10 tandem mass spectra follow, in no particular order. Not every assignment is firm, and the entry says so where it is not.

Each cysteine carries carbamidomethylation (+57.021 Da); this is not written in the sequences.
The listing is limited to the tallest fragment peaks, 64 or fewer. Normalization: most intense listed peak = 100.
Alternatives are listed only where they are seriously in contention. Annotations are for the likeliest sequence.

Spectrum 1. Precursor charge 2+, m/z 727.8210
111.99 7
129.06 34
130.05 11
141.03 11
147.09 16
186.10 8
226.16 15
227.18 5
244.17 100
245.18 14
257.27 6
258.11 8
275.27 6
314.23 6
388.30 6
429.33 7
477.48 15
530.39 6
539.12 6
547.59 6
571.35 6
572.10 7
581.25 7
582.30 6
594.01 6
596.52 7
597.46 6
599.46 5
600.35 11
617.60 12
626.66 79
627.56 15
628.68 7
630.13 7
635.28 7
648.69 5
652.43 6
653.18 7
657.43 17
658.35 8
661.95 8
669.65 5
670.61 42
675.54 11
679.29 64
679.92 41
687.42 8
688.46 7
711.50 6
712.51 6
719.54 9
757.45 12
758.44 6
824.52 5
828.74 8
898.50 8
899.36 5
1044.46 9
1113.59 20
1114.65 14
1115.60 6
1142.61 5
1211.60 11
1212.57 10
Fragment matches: none made
Call: unidentified

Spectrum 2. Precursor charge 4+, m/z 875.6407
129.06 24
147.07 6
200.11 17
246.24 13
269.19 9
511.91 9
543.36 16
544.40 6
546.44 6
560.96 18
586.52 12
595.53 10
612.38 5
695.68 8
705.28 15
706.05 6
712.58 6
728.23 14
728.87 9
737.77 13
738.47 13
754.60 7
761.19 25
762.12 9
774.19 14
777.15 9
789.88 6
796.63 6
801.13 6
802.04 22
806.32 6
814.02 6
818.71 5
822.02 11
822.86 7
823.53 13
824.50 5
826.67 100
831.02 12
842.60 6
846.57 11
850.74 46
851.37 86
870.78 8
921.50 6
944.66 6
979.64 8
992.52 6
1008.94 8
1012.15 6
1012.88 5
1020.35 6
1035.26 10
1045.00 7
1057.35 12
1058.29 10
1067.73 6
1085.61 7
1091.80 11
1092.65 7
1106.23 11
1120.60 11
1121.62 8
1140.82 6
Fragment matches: none made
Call: no confident match

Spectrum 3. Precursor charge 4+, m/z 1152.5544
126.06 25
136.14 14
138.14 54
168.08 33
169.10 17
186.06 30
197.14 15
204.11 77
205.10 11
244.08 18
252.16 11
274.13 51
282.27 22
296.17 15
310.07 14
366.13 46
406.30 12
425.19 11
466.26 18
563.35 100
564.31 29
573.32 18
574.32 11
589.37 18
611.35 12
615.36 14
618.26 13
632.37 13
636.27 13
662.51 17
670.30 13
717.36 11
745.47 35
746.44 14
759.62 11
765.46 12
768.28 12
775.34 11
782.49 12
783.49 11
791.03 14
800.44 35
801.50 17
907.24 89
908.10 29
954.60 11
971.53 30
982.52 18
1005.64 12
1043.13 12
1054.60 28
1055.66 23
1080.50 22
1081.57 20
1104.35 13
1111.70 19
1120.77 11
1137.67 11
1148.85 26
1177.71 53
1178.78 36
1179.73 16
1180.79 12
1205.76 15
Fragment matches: none made
Call: unidentified

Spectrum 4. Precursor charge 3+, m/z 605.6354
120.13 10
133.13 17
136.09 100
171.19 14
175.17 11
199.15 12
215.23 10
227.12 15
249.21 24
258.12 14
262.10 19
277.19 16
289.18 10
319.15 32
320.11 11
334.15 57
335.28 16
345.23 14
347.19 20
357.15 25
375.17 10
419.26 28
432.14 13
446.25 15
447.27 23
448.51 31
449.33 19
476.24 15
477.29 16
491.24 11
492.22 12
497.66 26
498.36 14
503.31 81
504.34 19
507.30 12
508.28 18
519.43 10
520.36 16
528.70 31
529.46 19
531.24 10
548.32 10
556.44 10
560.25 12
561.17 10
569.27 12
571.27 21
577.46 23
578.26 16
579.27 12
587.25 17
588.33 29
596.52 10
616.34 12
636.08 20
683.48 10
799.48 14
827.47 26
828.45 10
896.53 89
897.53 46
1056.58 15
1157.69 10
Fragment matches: y1 at 175.17 | y3 at 345.23 | y4 at 446.25 | y5 at 503.31 | y6 at 616.34 | y9 2+ at 497.66 | b2 at 171.19 | b3 at 334.15 | b4 at 447.27 | b5 at 560.25 | y8-H3PO4 at 799.48 | y9-H3PO4 at 896.53 | y10-H3PO4 at 1056.58 | y10-H3PO4 2+ at 528.70 | Imm-Y at 136.09 | y5 isotope at 504.34
Call: LGYILTCPS[+79.9663]NLGTGLR, 0.99

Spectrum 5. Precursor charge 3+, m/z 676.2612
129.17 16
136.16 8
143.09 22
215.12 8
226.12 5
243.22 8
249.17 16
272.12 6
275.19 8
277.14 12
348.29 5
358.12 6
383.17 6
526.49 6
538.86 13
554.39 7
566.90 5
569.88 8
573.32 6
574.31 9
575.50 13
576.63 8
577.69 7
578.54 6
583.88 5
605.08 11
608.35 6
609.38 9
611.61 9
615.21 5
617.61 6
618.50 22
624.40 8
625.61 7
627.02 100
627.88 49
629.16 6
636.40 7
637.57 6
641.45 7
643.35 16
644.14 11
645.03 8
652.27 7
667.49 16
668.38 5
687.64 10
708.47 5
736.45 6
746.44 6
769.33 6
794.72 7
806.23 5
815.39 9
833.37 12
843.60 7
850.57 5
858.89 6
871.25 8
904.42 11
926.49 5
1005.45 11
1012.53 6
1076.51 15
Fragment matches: none made
Call: not identified

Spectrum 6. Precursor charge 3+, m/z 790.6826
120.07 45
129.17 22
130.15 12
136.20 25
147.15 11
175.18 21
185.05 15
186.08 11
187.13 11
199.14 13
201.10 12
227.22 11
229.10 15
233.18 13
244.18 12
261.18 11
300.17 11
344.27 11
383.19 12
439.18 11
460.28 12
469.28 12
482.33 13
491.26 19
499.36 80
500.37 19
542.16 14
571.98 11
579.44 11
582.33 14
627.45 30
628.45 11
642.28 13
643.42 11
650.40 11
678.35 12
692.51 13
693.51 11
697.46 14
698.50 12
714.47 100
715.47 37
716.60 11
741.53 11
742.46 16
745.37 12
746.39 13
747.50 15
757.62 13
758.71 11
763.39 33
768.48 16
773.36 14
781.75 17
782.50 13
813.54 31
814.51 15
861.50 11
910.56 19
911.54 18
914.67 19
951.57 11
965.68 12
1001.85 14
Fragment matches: none made
Call: unassigned

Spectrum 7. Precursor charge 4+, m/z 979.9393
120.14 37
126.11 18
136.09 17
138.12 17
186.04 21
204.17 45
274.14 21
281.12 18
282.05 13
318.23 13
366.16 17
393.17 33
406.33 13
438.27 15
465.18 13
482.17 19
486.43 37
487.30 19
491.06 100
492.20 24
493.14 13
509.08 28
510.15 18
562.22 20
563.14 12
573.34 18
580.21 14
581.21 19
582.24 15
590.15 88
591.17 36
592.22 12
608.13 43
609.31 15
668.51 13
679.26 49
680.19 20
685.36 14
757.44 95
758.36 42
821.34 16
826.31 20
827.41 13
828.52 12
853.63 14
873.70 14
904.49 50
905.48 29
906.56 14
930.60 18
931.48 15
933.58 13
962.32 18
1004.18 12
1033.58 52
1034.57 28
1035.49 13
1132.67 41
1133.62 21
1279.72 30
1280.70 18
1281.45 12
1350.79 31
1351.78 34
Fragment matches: none made
Call: not identified

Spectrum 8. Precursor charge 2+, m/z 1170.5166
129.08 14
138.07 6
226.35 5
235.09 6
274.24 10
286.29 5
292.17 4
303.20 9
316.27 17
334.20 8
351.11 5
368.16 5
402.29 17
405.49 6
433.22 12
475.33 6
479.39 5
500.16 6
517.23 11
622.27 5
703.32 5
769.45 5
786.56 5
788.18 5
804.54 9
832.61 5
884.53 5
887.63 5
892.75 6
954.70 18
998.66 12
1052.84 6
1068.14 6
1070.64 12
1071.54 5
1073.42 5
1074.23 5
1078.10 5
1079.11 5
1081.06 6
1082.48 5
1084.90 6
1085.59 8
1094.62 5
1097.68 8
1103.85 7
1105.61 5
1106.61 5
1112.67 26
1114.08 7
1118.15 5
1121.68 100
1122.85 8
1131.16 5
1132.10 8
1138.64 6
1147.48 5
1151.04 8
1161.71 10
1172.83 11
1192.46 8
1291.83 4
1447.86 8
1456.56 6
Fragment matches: y2 at 303.20 | y3 at 402.29 | y4 at 517.23 | y7 at 884.53 | b2 at 235.09 | b3 at 334.20 | b4 at 433.22 | b9 at 1070.64 | b13 at 1456.56 | b19 2+ at 1097.68 | y1-H2O at 129.08 | y10-H3PO4 at 1085.59 | b3-H2O at 316.27 | y16 2+ or y17-H3PO4 2+ at 954.70 | precursor-H3PO4 2+ at 1121.68 | precursor-H2O 2+ at 1161.71 | b9 isotope at 1071.54
Call: FSVVYAKCDSSPDS[+79.9663]AEDVRK, 0.75 / FSVVYAKCDSS[+79.9663]PDSAEDVRK, 0.20 / FSVVYAKCDS[+79.9663]SPDSAEDVRK, 0.05
The fragments leave the site open.

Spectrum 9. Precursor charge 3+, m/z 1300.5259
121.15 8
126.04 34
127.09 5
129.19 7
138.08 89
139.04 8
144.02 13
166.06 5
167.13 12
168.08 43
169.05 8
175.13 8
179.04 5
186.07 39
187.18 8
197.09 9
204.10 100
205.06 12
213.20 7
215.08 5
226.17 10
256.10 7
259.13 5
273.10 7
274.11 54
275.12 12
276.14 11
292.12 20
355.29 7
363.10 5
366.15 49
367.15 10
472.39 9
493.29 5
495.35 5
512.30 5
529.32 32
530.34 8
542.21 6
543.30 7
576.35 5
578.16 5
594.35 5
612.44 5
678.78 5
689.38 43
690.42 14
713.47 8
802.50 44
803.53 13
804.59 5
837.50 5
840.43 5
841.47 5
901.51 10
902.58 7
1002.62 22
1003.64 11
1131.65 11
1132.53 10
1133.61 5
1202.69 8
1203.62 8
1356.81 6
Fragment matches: none made
Call: unidentified

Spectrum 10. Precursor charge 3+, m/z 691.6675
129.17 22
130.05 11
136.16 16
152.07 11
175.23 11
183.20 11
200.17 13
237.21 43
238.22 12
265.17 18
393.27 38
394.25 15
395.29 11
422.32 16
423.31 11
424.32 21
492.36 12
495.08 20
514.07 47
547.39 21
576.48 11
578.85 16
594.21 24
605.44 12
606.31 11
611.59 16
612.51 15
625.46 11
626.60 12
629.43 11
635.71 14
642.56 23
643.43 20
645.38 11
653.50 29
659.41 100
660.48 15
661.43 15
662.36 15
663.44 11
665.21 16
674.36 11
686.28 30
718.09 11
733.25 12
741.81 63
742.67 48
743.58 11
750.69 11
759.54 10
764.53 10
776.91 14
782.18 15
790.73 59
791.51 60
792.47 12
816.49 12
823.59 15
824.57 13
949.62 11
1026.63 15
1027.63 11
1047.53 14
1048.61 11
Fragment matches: none made
Call: unidentified

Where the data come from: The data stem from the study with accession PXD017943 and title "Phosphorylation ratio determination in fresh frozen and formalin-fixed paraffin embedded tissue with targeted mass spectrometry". Species sampled: Homo sapiens. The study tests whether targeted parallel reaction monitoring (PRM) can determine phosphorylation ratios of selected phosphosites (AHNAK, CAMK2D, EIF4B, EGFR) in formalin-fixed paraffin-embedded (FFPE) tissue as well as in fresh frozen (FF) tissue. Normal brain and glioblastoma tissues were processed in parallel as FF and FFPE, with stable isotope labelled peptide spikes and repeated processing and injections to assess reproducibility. Which instrument? Orbitrap Fusion Lumos. The fragment scans are low resolution (about ±0.5 m/z).